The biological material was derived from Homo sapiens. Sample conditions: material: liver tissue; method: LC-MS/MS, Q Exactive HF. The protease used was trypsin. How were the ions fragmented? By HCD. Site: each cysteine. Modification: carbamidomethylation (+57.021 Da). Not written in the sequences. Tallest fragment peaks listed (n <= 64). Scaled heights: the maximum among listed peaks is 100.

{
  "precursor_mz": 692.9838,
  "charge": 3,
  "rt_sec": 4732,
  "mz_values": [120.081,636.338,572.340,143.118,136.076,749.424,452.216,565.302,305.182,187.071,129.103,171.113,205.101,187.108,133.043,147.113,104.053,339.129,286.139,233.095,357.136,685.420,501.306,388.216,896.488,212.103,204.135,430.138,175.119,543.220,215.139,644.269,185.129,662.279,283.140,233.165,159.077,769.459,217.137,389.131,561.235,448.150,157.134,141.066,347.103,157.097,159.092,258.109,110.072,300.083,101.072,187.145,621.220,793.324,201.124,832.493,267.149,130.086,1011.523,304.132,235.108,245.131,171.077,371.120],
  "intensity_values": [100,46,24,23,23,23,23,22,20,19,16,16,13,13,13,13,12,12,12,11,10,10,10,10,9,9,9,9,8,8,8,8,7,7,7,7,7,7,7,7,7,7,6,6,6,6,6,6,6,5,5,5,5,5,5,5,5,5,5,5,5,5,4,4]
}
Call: ADCTITMADSDFLALM(ox)TGK
Assignment confidence: almost certain
Modifications: oxidation on M16
Monoisotopic mass: 2075.9214 Da
Precursor mass error: +3.9 ppm
Intensity explained: 71%
Backbone bonds with an ion: 15 of 18
Taxon: Homo sapiens
Assigned peaks: 120.081 -> immonium F; 636.338 -> y6; 572.340 -> y6-64; 749.424 -> y7; 452.216 -> y4; 565.302 -> y5; 305.182 -> y3; 187.071 -> b2; 129.103 -> y1-18; 205.101 -> int(TM-28); 187.108 -> y2-17; 133.043 -> immonium C(cam); 147.113 -> y1; 104.053 -> immonium M; 233.095 -> int(TM); 685.420 -> y7-64; 501.306 -> y5-64; 388.216 -> y4-64; 896.488 -> y8; 204.135 -> y2; 430.138 -> b4-18; 543.220 -> b5-18; 215.139 -> int(TI); 644.269 -> b6-18; 185.129 -> int(LA); 662.279 -> b6; 159.077 -> a2; 389.131 -> int(ADSD); 561.235 -> b5; 448.150 -> b4; 157.134 -> int(LA-28); 347.103 -> b3; 187.145 -> int(TI-28); 793.324 -> b7; 832.493 -> y8-64; 130.086 -> y1-17; 1011.523 -> y9; 304.132 -> int(TMA)